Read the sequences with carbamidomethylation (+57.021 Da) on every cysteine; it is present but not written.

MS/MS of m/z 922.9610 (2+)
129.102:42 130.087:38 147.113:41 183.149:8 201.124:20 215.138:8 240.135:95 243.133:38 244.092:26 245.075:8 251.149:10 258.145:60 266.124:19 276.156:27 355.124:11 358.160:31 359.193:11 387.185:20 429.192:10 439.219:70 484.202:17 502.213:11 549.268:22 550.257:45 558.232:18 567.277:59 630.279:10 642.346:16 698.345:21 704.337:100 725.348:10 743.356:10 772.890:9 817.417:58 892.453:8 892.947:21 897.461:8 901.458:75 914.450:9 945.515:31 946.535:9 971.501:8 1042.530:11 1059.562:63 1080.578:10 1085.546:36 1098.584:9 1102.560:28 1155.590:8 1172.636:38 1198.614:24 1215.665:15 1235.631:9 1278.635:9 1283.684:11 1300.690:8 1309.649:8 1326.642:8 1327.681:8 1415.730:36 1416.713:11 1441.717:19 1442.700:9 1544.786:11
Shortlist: unassigned
Neutral mass: 1843.907 Da

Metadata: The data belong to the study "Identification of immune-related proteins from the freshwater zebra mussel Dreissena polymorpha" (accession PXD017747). The origin of the sample is Dreissena polymorpha. Digest: trypsin. The data come from Q Exactive HF.